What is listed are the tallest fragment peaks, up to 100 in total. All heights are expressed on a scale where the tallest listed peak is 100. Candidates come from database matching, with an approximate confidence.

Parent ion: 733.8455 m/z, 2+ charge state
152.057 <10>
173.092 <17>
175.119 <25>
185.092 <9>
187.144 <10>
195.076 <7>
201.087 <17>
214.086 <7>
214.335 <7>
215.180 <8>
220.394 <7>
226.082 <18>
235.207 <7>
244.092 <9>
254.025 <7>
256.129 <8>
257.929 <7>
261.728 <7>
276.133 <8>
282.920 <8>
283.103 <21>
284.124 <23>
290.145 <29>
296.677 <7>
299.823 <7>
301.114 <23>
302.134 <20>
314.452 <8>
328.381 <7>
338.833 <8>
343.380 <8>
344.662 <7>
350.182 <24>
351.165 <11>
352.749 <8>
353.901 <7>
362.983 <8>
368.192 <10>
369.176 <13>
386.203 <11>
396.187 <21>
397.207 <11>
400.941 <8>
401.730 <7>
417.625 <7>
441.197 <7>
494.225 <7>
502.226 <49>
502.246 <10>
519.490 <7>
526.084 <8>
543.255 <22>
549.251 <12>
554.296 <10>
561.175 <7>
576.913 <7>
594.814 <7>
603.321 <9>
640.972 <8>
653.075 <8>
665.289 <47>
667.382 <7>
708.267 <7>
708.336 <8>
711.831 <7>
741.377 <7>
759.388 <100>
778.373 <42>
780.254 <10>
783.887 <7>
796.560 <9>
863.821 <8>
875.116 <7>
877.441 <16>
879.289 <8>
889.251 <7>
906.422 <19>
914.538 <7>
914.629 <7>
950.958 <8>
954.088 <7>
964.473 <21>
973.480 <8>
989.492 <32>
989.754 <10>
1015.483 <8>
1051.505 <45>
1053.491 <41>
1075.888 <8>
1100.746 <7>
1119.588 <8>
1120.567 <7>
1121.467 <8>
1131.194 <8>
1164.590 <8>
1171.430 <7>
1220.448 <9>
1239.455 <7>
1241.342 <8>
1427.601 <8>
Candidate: ENGIFM[Oxidation]PLDDATK
Confidence: confident
Alternatives: none
Calculated monoisotopic mass: 1465.6759 Da
Error: +0.4 ppm
Backbone bonds with an ion: 6 of 12
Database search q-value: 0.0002
Order not fixed by the main ion series: E1-N2, P7-L8, D9-K13
Peak annotations: 549.251 is y5 | 759.388 is y7 | 906.422 is y8 | 1053.491 is y9 | 244.092 is b2 | 301.114 is b3 | 741.377 is y7-H2O | 989.492 is y9-CH4SO | 226.082 is b2-H2O | 283.103 is b3-H2O | 396.187 is b4-H2O | 543.255 is b5-H2O | 441.197 is int. PLDD

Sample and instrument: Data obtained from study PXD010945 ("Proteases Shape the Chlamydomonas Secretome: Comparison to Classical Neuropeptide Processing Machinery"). The sample was taken from Chlamydomonas reinhardtii. Recorded for this sample: material: soluble secretome of mating gametes; extract: SDS-PAGE gel slice, tryptic digest. The enzyme used for digestion was trypsin. The data come from Orbitrap Fusion.